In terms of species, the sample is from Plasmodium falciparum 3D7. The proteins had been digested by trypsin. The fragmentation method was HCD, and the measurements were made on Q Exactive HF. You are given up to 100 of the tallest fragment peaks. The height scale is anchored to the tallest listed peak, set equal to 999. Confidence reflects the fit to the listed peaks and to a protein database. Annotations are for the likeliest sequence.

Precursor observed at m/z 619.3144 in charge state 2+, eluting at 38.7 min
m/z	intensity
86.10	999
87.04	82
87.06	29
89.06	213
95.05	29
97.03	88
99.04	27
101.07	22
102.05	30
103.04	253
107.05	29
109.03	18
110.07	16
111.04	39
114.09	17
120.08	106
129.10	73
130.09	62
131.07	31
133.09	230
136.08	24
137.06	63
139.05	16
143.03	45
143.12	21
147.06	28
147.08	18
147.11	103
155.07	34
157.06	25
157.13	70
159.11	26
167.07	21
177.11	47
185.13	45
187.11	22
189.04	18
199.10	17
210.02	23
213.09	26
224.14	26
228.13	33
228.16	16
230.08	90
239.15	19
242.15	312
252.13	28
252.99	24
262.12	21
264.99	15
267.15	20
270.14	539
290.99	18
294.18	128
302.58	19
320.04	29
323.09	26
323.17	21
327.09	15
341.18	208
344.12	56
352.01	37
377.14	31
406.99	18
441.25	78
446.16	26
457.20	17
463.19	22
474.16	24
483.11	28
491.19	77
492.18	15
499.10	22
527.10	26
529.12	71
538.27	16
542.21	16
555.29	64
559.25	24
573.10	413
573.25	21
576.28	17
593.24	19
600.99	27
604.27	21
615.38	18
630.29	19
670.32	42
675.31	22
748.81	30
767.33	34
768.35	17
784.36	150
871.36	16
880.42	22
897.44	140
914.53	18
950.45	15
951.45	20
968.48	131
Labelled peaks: y1 at 147.11; y2 at 294.18; y3 at 441.25; y4 at 555.29; y5 at 670.32; y6 at 784.36; y7 at 897.44; y8 at 968.48; b2 at 157.06; b3 at 270.14; b4 at 341.18; y1-H2O at 129.10; y1-NH3 at 130.09; y4-NH3 at 538.27; y6-NH3 at 767.33; y7-NH3 at 880.42; y8-NH3 at 951.45; b2-H2O at 139.05; b3-H2O at 252.13; b4-H2O at 323.17; a3 at 242.15; int LA-CO at 157.13; int LA at 185.13; int LN at 228.13; int ND at 230.08; int NF at 262.12; int NDN at 344.12; int DNF at 377.14; int LNDN at 457.20; int NDNF at 491.19; imm(L/I) at 86.10; imm(N) at 87.06; imm(F) at 120.08
Match: [+27.9949]-AGLALNDNFFK
Conf.: highly likely
Mods: formylation on the N-terminus
Monoisotopic mass: 1236.6139 Da
Precursor error: +0.3 ppm
Bond coverage: 9 of 10
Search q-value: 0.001
Source protein: Glyceraldehyde-3-phosphate dehydrogenase (PF3D7_1462800, Q8IKK7)
Protein's organism: Plasmodium falciparum
Measured neutral mass: 1236.614 Da
Stretches of unproven order: A1-G2